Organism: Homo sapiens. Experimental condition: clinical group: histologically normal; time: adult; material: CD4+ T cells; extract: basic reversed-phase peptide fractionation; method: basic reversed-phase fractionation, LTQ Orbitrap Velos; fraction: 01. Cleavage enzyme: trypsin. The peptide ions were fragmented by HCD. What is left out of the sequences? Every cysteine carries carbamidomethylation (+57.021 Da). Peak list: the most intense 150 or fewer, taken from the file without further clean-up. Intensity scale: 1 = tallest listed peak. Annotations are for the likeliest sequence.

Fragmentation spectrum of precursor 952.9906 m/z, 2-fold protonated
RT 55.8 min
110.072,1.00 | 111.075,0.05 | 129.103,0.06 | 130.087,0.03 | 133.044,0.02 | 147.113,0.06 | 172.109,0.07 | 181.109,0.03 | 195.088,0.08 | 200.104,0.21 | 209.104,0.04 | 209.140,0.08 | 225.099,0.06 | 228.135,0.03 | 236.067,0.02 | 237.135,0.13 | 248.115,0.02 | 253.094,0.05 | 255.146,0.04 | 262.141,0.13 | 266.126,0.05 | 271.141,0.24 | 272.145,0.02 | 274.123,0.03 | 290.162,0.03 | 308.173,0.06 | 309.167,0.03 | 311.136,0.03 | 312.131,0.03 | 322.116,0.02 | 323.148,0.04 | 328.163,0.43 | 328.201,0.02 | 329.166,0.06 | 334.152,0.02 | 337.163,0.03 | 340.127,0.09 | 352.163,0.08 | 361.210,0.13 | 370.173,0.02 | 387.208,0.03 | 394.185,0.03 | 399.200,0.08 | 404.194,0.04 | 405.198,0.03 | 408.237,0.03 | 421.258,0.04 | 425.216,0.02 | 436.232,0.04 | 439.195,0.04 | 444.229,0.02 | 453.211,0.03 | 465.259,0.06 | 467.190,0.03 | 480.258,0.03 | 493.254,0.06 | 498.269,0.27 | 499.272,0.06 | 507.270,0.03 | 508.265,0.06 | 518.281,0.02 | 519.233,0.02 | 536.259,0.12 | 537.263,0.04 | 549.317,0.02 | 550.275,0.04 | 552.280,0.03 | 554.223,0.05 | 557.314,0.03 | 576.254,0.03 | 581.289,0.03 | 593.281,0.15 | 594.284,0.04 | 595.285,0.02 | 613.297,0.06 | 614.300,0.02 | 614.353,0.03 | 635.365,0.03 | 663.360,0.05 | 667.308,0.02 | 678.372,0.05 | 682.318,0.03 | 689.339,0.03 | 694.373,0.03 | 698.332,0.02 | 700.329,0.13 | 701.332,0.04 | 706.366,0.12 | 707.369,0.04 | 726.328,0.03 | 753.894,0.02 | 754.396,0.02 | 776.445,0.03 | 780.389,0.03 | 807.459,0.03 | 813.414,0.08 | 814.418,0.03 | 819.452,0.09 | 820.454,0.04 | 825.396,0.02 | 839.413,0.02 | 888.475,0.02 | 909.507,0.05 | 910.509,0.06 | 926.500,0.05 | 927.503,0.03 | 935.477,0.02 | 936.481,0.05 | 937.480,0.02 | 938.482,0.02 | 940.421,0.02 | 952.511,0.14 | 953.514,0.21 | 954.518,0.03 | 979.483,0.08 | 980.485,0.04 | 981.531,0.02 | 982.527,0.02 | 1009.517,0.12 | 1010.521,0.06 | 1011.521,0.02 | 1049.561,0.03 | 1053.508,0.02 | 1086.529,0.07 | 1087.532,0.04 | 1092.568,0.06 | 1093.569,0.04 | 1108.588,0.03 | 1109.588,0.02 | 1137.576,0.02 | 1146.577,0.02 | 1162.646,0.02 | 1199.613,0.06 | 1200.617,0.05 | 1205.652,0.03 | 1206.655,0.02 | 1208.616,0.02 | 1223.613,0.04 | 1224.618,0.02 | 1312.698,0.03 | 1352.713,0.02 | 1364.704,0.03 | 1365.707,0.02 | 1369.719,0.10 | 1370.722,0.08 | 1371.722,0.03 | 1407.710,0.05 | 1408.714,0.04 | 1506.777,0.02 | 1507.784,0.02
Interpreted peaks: immonium H at 110.072; b4+ at 328.163; y4+ at 498.269; b3+ at 271.141; b2+ at 200.104; b7+ at 593.281; y6+ at 700.329; int(HV) at 237.135; y2+ at 262.141; y3+ at 361.210; b6+ at 536.259; b8+ at 706.366; y12+ at 1369.719; b9+ at 819.452; int(SDH) at 340.127; int(DHV) at 352.163; int(HV-CO) at 209.140; int(HG) at 195.088; b5+ at 399.200; b10+ at 979.483; y12+ iso1 at 1370.722; y7+ at 813.414; y9+ at 1086.529; a2+ at 172.109; y10+ at 1199.613; a6+ at 508.265; y5+ at 613.297; y4+ iso1 at 499.272; y1+ at 147.113; int(HGL) at 308.173; y1-H2O+ at 129.103; b4+ iso1 at 329.166; int(DH-CO) at 225.099; b11+ at 1092.568; y8+ at 926.500; int(GAH) at 266.126; y10+ iso1 at 1200.617; immonium H iso1 at 111.075; b14+ at 1407.710; int(DH) at 253.094; a8+ at 678.372; b7+ iso1 at 594.284; b8+ iso1 at 707.369; int(SDHV) at 439.195; b10+ iso1 at 980.485; y9+ iso1 at 1087.532; int(AH) at 209.104; int(GAHG) at 323.148; y6+ iso1 at 701.332; b6+ iso1 at 537.263; b9+ iso1 at 820.454; b11+ iso1 at 1093.569; b14+ iso1 at 1408.714; int(HGLL) at 421.258; int(LC) at 274.123; int(AH-CO) at 181.109; b12+ at 1205.652; y12+ iso2 at 1371.722; int(LLC) at 387.208; int(AGAH) at 337.163; y8+ iso1 at 927.503; y11+ at 1312.698; int(LSDH) at 453.211; y6-H2O+ at 682.318; y4-H2O+ at 480.258; int(VAG) at 228.135; int(DHVD) at 467.190; y1-NH3+ at 130.087; y7+ iso1 at 814.418; y13+ at 1506.777; y13+ iso1 at 1507.784; y13++ iso1 at 754.396; int(SDH-H2O) at 322.116; y13++ at 753.894; b3+ iso1 at 272.145; b12+ iso1 at 1206.655; immonium C(cam) at 133.044; int(GLLC) at 444.229; b7+ iso2 at 595.285; y5+ iso1 at 614.300
Best match: (+43.01)-GVAGAHGLLCLLSDHVDK (confidence 99%)
Modified residues: carbamylation on the N-terminus
Precursor mass error: +4.8 ppm
Intensity explained: 72%
Bond coverage: 16 of 17
Protein: Glyoxylate reductase/hydroxypyruvate reductase (GRHPR, Q9UBQ7)
Residues: 48-65
Organism: Homo sapiens
Precursor neutral mass: 1903.967 Da